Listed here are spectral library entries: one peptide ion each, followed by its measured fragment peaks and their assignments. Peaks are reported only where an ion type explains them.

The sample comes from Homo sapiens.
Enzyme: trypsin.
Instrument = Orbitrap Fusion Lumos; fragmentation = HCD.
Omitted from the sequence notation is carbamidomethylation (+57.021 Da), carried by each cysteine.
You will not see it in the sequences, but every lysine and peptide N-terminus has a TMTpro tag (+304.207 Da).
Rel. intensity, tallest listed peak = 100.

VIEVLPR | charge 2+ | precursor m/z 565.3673
175.119;23 = y1
255.145;78 = y2-NH3
272.172;47 = y2
305.215;27 = tag ion
342.203;9 = internal IEV
368.229;10 = y3-NH3
376.288;16 = a1
385.256;11 = y3
404.283;45 = b1
484.324;75 = y4
517.367;23 = b2
613.367;12 = y5
646.410;100 = b3
717.483;10 = a4
726.450;43 = y6
745.478;89 = b4
858.561;54 = b5
Est. probability: 99%

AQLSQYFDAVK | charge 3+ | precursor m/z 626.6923
120.081;22 = imm. F
136.076;57 = imm. Y
198.087;3 = internal SQ-H2O
216.098;10 = internal SQ
235.108;3 = internal FD-CO
263.103;9 = internal FD
283.144;9 = internal YF-CO
305.215;6 = tag ion
311.139;4 = internal YF
334.140;8 = internal FDA
376.252;16 = b1
426.166;11 = internal YFD
451.321;100 = y1
476.316;2 = a2
504.311;63 = b2
550.389;48 = y2
589.400;6 = a3
617.395;43 = b3
621.426;29 = y3
676.432;2 = a4
686.416;20 = b4-H2O
704.427;26 = b4
718.444;2 = y4-H2O
736.453;33 = y4
804.490;8 = a5
814.475;17 = b5-H2O
832.485;67 = b5
883.521;15 = y5
967.554;5 = a6
978.525;2 = b6-NH3
995.548;17 = b6
1046.584;4 = y6
1257.644;2 = b8
1258.647;3 = b8+i
Est. probability: 99%

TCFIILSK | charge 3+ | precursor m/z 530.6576
120.081;54 = imm. F
173.128;2 = internal LS-CO
199.180;7 = internal II-CO
201.123;2 = internal LS
227.175;3 = internal II
305.214;4 = tag ion
406.262;9 = b1
451.320;38 = y1
520.343;2 = y2-H2O
538.300;3 = a2
538.352;89 = y2
548.281;2 = b2-H2O
566.293;53 = b2
633.425;4 = y3-H2O
651.436;47 = y3
685.366;20 = a3
713.361;100 = b3
764.520;20 = y4
798.450;13 = a4
826.445;80 = b4
939.529;19 = b5
Est. probability: 99%

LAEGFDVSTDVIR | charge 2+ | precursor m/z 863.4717
175.119;60 = y1
305.214;37 = tag ion
387.271;98 = y3
390.304;33 = a1
418.299;77 = b1
489.336;36 = b2
618.378;35 = b3
675.399;12 = b4
690.378;12 = y6
789.446;100 = y7
822.469;10 = b5
823.470;11 = b5+i
904.472;11 = y8
905.476;12 = y8+i
937.495;60 = b6
938.498;66 = b6+i
1108.562;29 = y10
1237.606;15 = y11
1308.643;32 = y12
1339.668;26 = b10
Est. probability: 99%

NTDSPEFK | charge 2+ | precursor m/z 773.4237
305.214;28 = tag ion
419.257;33 = b1
451.320;79 = y1
520.306;9 = b2
598.388;32 = y2
617.322;6 = b3-H2O
635.332;100 = b3
694.369;9 = a4
722.363;53 = b4
727.431;5 = y3
764.419;24 = precursor-H2O^2
824.483;93 = y4
893.507;4 = y5-H2O
911.515;83 = y5
920.464;7 = a6
948.458;40 = b6
1026.542;16 = y6
1067.533;10 = a7
1095.536;26 = b7
1127.588;19 = y7
Est. probability: 99%